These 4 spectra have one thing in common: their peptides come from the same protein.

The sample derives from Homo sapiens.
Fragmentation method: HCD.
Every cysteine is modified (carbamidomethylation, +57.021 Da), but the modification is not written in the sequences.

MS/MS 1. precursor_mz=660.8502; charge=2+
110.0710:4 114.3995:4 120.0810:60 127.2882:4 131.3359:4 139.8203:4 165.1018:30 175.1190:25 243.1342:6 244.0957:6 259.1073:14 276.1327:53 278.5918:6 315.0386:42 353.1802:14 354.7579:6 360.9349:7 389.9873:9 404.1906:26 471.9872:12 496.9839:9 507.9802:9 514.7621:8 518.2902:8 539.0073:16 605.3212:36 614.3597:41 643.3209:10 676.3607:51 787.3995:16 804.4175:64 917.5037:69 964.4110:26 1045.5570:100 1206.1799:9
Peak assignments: imm(F) 120.0810, y1+ 175.1190, b2-NH3+ 259.1073, b2+ 276.1327, b3+ 404.1906, y4+ 518.2902, y5+ 605.3212, y6+ 676.3607, y7+ 804.4175, y8+ 917.5037, y9+ 1045.5570
Candidate: FQQLQASETLR (0.99)

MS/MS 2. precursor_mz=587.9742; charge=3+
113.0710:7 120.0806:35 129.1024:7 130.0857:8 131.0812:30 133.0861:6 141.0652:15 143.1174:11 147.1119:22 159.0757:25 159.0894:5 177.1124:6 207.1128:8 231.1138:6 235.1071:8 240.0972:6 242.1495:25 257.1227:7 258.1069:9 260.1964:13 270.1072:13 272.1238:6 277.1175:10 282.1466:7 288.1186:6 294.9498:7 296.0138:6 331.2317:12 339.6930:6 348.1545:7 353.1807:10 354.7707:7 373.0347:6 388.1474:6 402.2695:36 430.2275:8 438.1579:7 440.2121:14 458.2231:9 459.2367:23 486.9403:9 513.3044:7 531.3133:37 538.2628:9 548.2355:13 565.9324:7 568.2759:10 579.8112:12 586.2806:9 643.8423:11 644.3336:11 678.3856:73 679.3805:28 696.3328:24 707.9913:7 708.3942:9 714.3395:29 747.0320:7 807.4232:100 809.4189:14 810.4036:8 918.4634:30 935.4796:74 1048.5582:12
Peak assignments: imm(F) 120.0806, y1-H2O+ 129.1024, y1-NH3+ 130.0857, a2+ 131.0812, b2-H2O+ 141.0652, y1+ 147.1119, b2+ 159.0757, int QE-H2O 240.0972, int LQ 242.1495, int QQ 257.1227, int QE 258.1069, y2+ 260.1964, b3-H2O+ 270.1072, int EAA 272.1238, int EF 277.1175, b3+ 288.1186, y3+ 331.2317, y6++ 339.6930, int FEA 348.1545, y4+ 402.2695, a5+ 430.2275, b5-H2O+ 440.2121, b5+ 458.2231, y8-H2O++ 459.2367, y5-H2O+ 513.3044, y5+ 531.3133, b6-H2O+ 568.2759, y10-H2O++ 579.8112, b6+ 586.2806, y11-H2O++ 643.8423, y11-NH3++ 644.3336, y6+ 678.3856, b7-H2O+ 696.3328, b7+ 714.3395, y7+ 807.4232, b8-H2O+ 809.4189, b8-NH3+ 810.4036, y8-NH3+ 918.4634, y8+ 935.4796, y9+ 1048.5582
Candidate: GTEGLQQLQEFEAAIK (0.99)

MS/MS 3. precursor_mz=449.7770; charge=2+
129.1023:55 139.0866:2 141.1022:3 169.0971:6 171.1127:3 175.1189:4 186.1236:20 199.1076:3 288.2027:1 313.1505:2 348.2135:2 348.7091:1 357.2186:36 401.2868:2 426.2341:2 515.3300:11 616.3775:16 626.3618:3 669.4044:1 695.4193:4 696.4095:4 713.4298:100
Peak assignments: b2-NH3+ 169.0971, int PT-CO 171.1127, y1+ 175.1189, b2+ 186.1236, int PT 199.1076, y2+ 288.2027, int PTN 313.1505, y6-H2O++ 348.2135, y6-NH3++ 348.7091, y6++ 357.2186, y3+ 401.2868, int PTNL 426.2341, y4+ 515.3300, y5+ 616.3775, y6-H2O+ 695.4193, y6-NH3+ 696.4095, y6+ 713.4298
Candidate: GKPTNLLR (0.99)

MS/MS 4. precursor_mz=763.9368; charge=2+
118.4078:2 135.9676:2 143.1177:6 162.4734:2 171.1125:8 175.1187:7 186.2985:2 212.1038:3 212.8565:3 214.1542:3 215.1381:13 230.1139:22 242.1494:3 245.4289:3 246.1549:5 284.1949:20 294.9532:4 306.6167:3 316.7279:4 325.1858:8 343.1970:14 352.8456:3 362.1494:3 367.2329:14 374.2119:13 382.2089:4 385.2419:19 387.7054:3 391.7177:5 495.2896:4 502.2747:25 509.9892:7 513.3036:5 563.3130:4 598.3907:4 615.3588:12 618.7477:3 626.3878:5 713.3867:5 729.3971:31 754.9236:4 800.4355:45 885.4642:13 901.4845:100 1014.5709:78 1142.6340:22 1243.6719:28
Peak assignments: a2+ 143.1177, b2+ 171.1125, y1+ 175.1187, int TQ-H2O 212.1038, int QL-CO 214.1542, int IT 215.1381, int TQ 230.1139, int QL 242.1494, y2+ 246.1549, b3+ 284.1949, int ITQ-H2O 325.1858, int ITQ 343.1970, b4-H2O+ 367.2329, y3+ 374.2119, b4+ 385.2419, b5-H2O+ 495.2896, y4+ 502.2747, b5+ 513.3036, y10-NH3++ 563.3130, a6+ 598.3907, y5+ 615.3588, b6+ 626.3878, y6+ 729.3971, parent-H2O++ 754.9236, y7+ 800.4355, y8+ 901.4845, y9+ 1014.5709, y10+ 1142.6340, y11+ 1243.6719
Candidate: GIITQLTANLQQAR (0.99)

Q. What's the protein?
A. A-kinase anchor protein 9 (AKAP9, Q99996).